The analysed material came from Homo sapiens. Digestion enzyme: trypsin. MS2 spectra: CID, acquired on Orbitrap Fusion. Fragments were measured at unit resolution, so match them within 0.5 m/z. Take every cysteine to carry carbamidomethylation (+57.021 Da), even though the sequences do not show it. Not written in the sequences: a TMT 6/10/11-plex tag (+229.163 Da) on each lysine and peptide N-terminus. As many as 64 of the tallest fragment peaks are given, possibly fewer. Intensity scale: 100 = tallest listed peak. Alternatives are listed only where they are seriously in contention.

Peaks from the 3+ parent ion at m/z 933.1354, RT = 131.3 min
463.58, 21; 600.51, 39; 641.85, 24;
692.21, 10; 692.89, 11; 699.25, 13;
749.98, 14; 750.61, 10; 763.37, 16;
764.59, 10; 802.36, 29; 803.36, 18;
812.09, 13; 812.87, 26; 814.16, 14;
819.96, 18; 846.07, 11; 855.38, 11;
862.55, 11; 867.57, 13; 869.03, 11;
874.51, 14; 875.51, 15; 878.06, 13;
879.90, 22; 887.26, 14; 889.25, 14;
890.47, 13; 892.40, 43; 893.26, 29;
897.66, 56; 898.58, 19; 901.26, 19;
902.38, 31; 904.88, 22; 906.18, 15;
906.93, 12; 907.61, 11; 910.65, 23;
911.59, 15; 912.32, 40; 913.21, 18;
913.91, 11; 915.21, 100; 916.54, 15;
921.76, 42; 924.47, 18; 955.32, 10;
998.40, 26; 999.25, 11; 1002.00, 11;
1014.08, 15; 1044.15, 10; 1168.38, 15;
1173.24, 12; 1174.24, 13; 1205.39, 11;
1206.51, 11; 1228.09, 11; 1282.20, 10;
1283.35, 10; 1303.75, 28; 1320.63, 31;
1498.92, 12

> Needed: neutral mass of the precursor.
The neutral mass is 2796.384 Da, from (m/z − 1.00728) × 3.

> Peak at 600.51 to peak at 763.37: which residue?
The spacing comes out at 162.86. That corresponds to tyrosine (Y), residue mass 163.06.

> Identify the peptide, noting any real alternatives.
LCALDGGQEFGSQWQQYHSK [firm, 99%]

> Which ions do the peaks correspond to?
* 600.51 = y3
* 763.37 = y4
* 802.36 = b5
* 803.36 = b5 M+1
* 812.87 = y11^2+
* 874.51 = y5-NH3
* 916.54 = b7
* 998.40 = y15^2+
* 1168.38 = b18^2+
* 1228.09 = y19^2+
* 1320.63 = b10

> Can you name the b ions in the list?
b5, b7, b10 and b18.

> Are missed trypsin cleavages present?
None.

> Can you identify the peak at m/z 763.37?
Identity of m/z 763.37: y4 - the last 4 residues (YHSK), charge 1+.

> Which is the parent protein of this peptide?
Isoform 2 of Calcium-dependent secretion activator 2 (CADPS2, Q86UW7-2), residues 1050 to 1069.